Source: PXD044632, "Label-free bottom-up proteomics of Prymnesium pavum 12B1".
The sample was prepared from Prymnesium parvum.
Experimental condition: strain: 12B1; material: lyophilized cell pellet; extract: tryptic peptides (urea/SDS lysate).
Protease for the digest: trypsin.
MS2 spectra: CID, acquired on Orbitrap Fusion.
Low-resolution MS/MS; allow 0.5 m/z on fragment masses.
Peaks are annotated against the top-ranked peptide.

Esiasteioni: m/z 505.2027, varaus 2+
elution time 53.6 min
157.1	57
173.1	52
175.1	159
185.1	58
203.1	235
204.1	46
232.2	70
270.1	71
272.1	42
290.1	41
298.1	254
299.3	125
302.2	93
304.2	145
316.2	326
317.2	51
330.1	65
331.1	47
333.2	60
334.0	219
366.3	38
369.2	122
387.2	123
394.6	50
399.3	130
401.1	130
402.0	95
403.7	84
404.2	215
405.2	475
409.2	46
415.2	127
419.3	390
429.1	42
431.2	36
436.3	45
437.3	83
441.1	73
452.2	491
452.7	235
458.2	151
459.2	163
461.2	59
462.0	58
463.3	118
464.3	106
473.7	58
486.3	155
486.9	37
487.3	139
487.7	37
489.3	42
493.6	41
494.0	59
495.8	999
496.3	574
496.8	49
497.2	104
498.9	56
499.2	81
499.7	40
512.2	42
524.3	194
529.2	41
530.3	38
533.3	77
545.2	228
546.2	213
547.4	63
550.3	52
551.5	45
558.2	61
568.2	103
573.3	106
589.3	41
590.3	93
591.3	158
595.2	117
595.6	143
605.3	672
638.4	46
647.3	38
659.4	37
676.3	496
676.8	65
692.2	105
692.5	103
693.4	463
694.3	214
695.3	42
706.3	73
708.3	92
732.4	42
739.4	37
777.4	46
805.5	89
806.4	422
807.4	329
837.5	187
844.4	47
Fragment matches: y2 +ER 304.2, y3 +D 419.3, y4 +W 605.3, y5 +A 676.3, y6 +M 807.4, y6 2+ 404.2, b2 +DS 203.1, b3 +M 334.0, b4 +A 405.2, b5 +W 591.3, b6 +D 706.3, y1-H2O 157.1, b2-H2O 185.1, b3-H2O 316.2, b4-H2O 387.2, b5-H2O 573.3, y1 or a2 175.1, precursor-H2O 2+ 496.3
Peptide matches:
- DSMAWDER	99%
Formula: C41H60N12O16S
Explained intensity: 35%
Bond coverage: 5 of 7
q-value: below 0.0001
From protein: Aminopeptidase N (AB1Y20_007280, A0AB34IX24)
Location: 267-274
Organism: Prymnesium parvum
Observed mass: 1008.391 Da